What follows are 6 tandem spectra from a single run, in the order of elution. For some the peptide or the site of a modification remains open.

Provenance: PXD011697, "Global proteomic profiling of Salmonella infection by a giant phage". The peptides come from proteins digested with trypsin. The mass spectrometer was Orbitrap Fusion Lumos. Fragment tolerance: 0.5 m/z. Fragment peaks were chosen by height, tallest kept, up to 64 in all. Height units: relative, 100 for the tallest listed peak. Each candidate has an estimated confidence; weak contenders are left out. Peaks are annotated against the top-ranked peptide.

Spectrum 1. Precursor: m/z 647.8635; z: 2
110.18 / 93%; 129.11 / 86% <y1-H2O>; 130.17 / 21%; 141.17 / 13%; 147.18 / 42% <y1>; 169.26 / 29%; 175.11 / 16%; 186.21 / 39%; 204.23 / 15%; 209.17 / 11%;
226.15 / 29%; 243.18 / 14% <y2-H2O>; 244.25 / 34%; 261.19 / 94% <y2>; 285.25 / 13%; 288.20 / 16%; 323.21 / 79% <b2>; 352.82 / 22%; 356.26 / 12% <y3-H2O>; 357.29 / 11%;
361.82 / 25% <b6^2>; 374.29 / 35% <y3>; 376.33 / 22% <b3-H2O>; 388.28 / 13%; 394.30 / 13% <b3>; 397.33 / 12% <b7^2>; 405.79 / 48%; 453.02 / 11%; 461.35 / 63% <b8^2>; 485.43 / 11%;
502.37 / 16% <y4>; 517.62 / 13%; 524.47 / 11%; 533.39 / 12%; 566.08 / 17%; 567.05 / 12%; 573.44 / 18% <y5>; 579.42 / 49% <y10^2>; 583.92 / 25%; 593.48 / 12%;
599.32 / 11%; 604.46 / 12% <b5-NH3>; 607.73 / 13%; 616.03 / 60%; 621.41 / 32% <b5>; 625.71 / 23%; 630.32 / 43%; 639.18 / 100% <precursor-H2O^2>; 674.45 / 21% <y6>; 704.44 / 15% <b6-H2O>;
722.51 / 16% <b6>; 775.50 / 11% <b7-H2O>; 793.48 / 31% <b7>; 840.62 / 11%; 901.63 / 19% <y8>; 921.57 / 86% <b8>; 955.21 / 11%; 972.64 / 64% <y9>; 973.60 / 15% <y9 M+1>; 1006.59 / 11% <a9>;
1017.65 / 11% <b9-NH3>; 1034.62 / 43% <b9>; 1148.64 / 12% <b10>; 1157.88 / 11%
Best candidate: HK(cam)ANLTAQINK [fair, 70%]; something else [speculative, 30%]

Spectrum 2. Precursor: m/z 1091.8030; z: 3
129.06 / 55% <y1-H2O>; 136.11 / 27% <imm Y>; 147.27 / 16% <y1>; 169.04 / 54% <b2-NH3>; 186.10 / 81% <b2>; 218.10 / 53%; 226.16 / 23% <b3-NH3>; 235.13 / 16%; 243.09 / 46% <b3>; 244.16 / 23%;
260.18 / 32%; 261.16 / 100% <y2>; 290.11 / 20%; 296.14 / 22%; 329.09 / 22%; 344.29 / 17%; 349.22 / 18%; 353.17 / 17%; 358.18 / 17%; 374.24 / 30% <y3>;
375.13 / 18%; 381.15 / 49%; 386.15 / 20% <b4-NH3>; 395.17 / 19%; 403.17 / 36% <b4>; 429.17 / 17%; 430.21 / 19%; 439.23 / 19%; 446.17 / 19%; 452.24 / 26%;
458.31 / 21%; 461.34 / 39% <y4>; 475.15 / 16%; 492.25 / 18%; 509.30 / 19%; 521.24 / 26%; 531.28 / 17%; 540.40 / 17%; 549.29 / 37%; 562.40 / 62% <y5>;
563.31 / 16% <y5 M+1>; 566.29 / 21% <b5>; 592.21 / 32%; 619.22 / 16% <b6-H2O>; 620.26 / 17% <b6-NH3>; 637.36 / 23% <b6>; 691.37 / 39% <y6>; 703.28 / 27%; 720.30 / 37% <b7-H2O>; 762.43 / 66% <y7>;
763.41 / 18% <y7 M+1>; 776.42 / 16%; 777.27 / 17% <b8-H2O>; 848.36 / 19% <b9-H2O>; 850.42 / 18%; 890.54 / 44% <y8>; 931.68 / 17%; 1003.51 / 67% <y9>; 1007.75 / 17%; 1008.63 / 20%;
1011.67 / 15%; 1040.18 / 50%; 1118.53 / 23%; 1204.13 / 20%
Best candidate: GQGC(cam)YATGAGTGIGC(cam)YM(ox)MGN(deam)DELKAETSINK with an M+2 precursor [fair, 80%]; GQGC(cam)YATGAGTGIGC(cam)YMM(ox)GNDELKAETSINK with an M+3 precursor [speculative, 5%]; something else [speculative, 15%]

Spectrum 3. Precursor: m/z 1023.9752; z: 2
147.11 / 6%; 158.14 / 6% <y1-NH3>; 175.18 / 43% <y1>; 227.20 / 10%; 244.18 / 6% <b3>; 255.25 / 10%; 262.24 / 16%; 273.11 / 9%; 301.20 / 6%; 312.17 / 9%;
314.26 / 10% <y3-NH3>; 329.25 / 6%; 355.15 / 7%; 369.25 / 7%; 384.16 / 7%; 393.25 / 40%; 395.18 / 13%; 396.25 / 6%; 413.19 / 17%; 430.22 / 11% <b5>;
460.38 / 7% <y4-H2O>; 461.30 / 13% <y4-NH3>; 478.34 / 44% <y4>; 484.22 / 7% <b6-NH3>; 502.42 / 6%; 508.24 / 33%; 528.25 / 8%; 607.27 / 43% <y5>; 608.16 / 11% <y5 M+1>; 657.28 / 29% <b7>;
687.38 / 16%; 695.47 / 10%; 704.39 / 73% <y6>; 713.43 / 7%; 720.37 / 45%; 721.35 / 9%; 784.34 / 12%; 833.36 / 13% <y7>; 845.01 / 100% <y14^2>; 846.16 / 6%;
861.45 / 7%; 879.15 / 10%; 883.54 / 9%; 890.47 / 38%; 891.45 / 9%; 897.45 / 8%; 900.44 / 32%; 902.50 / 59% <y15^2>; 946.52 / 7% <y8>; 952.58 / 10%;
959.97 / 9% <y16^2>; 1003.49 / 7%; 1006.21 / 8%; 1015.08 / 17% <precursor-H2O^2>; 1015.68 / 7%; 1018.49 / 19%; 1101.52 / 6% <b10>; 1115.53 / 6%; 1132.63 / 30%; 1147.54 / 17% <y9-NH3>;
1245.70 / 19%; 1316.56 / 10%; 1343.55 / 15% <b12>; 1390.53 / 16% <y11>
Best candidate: AGDDAARPEW(diox)LEPEFGVR [fair, 80%]; something else [speculative, 20%]

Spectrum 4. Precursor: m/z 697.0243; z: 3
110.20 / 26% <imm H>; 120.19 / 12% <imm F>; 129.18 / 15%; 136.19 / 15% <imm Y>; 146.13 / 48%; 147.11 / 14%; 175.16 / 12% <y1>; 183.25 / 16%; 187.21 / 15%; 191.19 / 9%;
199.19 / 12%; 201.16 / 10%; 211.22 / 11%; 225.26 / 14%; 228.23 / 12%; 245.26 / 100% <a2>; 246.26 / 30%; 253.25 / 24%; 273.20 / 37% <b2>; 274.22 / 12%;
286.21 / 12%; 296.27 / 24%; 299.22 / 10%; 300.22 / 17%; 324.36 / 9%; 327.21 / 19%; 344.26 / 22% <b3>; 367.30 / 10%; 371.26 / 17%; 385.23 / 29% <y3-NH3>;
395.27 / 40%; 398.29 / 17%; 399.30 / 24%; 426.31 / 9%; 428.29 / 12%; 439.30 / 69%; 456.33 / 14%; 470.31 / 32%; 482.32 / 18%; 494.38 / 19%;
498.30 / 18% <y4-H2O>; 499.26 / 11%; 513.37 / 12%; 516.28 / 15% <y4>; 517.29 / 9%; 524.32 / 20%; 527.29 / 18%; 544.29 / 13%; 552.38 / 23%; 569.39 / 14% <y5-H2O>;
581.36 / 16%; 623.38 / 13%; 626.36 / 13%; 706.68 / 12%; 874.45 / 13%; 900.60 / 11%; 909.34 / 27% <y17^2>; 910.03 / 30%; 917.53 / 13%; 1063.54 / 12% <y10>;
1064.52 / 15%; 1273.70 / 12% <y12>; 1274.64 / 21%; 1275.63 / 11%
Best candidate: (+26)-VFAYATHPIFSGNAANNLR [tentative, 40%]; something else [tentative, 60%]

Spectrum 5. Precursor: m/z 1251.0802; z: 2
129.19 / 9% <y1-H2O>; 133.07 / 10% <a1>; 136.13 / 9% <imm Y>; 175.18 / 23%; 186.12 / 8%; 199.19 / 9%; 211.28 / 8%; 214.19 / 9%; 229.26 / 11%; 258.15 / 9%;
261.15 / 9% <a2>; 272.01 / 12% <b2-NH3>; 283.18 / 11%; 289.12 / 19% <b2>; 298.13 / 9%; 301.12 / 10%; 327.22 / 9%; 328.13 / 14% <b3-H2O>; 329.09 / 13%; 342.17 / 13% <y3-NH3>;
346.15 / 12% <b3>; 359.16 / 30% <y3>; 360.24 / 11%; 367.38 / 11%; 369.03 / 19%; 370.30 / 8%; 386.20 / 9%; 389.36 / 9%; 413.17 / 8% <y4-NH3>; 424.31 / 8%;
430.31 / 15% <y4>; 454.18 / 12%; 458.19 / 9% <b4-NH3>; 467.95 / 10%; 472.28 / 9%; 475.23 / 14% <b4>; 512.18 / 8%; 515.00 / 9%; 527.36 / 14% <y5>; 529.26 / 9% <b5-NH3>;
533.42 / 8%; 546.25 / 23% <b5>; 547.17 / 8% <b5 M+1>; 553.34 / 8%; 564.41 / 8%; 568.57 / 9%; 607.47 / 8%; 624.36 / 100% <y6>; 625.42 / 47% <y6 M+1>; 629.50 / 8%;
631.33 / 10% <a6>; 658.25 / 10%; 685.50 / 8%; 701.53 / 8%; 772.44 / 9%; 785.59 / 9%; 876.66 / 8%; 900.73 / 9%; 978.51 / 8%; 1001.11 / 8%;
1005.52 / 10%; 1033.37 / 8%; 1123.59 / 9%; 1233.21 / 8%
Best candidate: C(cam)QGEAISETWLYQYFPPAPDK with an M+1 precursor [good, 90%]
Bond coverage: 8 of 20

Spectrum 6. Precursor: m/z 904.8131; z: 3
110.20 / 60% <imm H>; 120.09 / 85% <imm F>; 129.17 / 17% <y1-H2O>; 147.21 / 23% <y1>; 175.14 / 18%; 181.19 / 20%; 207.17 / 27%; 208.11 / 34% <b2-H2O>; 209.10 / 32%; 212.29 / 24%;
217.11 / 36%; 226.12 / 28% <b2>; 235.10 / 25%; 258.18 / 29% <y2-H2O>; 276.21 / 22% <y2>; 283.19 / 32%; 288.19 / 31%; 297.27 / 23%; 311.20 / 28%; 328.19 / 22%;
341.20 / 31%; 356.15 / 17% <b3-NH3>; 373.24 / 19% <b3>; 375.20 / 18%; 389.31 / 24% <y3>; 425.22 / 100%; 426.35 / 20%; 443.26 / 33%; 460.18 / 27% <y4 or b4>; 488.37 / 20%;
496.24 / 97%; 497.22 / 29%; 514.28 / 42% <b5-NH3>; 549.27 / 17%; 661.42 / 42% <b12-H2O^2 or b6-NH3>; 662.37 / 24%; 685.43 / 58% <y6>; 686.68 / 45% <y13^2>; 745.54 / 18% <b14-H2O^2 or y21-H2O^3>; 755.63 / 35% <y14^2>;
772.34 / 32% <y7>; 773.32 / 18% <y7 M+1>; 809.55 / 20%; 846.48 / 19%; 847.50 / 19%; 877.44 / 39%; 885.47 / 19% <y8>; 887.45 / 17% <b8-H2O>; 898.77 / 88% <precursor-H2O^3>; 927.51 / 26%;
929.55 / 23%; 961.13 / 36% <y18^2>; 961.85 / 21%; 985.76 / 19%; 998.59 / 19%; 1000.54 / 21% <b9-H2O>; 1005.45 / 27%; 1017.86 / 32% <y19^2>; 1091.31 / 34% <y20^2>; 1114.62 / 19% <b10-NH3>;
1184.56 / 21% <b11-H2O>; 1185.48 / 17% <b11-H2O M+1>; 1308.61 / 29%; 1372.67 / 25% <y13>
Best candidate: QPFSAFINILAHPATAM(ox)ISPQALEK with an M+1 precursor [tentative, 55%]; QPFSAFINILAHPSTAMISPQALEK with an M+1 precursor [tentative, 40%]